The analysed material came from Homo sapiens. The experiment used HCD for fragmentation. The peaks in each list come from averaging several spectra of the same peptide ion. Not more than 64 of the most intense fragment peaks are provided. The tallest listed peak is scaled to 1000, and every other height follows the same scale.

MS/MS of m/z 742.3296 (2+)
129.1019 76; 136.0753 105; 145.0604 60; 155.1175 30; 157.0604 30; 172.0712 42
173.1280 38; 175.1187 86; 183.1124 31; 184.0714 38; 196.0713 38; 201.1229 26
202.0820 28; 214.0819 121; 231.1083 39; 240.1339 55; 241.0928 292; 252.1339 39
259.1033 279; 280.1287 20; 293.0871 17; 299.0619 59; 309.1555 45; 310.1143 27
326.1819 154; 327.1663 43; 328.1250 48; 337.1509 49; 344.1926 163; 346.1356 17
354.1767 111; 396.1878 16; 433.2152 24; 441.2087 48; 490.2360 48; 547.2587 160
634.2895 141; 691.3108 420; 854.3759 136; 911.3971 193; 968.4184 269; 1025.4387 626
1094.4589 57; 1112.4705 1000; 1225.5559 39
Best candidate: GGGSISGGGYGSGGGSGGR (0.99)
Mods: none; Chemical formula: C57H90N22O25; Backbone bonds with an ion: 13 of 18; Species: Homo sapiens; Order not fixed by the main ion series: G15-G18
Peak annotations: 1112.4705 y14, 1025.4387 y13, 691.3108 y9, 241.0928 b4-H2O, 259.1033 b4, 968.4184 y12, 911.3971 y11, 547.2587 y7, 634.2895 y8, 854.3759 y10, 354.1767 b5-H2O, 136.0753 imm Y, 175.1187 y1, 145.0604 internal GS, 1094.4589 y14-H2O, 337.1509 y9-H2O(2+), 441.2087 b6-H2O, 490.2360 y6, 172.0712 b3, 1225.5559 y15, 231.1083 a4, 173.1280 internal SI-CO, 184.0714 internal GGS-H2O, 183.1124 internal SI-H2O, 202.0820 internal GGS, 201.1229 internal SI, 433.2152 y5